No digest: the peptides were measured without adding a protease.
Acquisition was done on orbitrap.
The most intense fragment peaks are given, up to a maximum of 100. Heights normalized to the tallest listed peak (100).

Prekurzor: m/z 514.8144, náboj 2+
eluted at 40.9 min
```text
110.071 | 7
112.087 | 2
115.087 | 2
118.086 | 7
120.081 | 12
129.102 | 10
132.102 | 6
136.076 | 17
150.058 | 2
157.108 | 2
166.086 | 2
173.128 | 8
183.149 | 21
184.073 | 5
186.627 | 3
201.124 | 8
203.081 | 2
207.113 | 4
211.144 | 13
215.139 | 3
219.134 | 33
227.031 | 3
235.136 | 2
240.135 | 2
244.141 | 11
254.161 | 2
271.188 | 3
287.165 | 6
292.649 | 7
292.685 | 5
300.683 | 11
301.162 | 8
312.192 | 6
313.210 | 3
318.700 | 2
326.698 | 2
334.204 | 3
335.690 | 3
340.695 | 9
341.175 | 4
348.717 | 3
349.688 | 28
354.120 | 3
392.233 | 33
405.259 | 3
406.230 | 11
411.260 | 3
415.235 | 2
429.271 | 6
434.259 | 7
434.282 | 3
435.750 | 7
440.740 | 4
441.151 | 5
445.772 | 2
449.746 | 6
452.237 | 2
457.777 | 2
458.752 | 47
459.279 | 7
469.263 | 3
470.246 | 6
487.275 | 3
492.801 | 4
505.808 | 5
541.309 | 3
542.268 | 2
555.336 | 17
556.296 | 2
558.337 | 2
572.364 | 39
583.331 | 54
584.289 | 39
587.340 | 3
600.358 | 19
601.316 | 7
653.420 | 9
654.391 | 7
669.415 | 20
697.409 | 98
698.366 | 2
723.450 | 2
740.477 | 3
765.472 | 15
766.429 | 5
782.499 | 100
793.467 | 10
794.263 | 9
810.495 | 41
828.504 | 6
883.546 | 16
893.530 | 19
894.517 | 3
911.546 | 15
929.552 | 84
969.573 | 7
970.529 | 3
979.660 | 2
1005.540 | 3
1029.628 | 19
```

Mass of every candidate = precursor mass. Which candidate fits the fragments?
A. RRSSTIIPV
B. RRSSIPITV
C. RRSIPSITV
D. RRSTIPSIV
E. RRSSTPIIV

The answer is RRSSIPITV, option B. Count of matched b and y ions: 6 for A, 11 for B, 6 for C, 3 for D and 5 for E.

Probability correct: 99%
Labelled peaks: 782.499 is a(7), 697.409 is b(6), 583.331 is b(5)-NH3, 810.495 is b(7), 572.364 is a(5), 219.134 is y(2), 669.415 is a(6), 600.358 is b(5), 893.530 is b(8)-H2O, 883.546 is a(8), 911.546 is b(8), 244.141 is b(4)(2+), 300.683 is b(5)(2+), 793.467 is b(7)-NH3, 340.695 is b(6)-NH3(2+), 201.124 is y(2)-H2O, 118.086 is y(1), 459.279 is a(4), 429.271 is y(4), 312.192 is internal PIT, 470.246 is b(4)-NH3, 505.808 is parent-H2O(2+), 894.517 is b(8)-NH3, 487.275 is b(4), 469.263 is b(4)-H2O, 411.260 is y(4)-H2O, 313.210 is b(2), 112.087 is imm. R-NH3, 235.136 is b(4)-H2O(2+)